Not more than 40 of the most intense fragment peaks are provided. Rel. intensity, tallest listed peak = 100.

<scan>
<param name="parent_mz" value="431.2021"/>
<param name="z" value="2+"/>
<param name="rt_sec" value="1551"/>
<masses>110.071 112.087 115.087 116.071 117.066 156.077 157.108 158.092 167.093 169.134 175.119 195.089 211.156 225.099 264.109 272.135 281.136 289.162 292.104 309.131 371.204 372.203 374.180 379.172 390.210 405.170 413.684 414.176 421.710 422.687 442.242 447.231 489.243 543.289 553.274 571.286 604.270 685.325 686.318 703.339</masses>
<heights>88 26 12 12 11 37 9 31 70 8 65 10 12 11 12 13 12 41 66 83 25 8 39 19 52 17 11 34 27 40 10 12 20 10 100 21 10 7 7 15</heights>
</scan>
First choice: NH[+57.0215]YGSAR
Confidence in the match: 85%
Next best: none of these [15%]
Elemental formula: C35H52N14O12; Monoisotopic mass: 860.3889 Da; Error: +0.9 ppm; Intensity explained: 56%; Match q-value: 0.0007; Residues whose order the peaks leave open: G4-A6
Interpreted peaks:
  553.274 y5
  110.071 imm H
  309.131 b2
  292.104 b2-NH3
  175.119 y1
  390.210 y4
  422.687 p-NH3++
  374.180 y6++
  158.092 y1-NH3
  112.087 imm R-NH3
  281.136 a2
  157.108 y1-H2O
  372.203 y4-H2O

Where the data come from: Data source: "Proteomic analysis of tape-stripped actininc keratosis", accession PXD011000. Species sampled: Homo sapiens. Conditions of this sample: material: skin stratum corneum (tape strip); clinical group: actinic keratosis lesion. Digested with trypsin. Instrument: Q Exactive (fragmentation by HCD).